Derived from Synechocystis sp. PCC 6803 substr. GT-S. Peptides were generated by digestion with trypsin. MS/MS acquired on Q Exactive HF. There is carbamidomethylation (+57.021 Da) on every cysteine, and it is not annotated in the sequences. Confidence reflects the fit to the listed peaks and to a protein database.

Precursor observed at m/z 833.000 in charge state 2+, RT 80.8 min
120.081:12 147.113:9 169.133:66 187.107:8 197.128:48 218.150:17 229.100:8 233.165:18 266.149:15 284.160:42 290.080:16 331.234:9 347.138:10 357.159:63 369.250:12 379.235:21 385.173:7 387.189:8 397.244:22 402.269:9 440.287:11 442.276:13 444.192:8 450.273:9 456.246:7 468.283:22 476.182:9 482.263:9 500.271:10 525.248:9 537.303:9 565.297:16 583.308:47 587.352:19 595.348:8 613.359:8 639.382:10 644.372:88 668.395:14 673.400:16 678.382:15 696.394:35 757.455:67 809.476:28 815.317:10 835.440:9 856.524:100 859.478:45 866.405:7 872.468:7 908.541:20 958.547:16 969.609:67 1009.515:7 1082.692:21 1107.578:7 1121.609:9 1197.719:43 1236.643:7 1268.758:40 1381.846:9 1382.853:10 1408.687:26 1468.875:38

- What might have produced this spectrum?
  PVSLADLIVLGGGAAIAK
Chance of being right: 99%
Close rivals: none in contention

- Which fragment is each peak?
  147.113 (y1); 169.133 (a2); 187.107 (int(VS)); 197.128 (b2); 218.150 (y2); 266.149 (b3-H2O); 284.160 (b3); 331.234 (y3); 369.250 (a4); 379.235 (y9++); 387.189 (int(SLAD)); 397.244 (b4); 402.269 (y4); 440.287 (a5); 450.273 (b5-H2O); 468.283 (b5); 565.297 (b6-H2O); 583.308 (b6); 587.352 (y7); 644.372 (y8); 668.395 (a7); 678.382 (b7-H2O); 696.394 (b7); 757.455 (y9); 809.476 (b8); 856.524 (y10); 908.541 (b9); 969.609 (y11); 1082.692 (y12); 1197.719 (y13); 1268.758 (y14); 1381.846 (y15); 1382.853 (y15 M+1); 1468.875 (y16)

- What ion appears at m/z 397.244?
  m/z 397.244 = b4; the first 4 residues (PVSL), charge 1+.

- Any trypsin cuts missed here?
  Missed cleavages: none.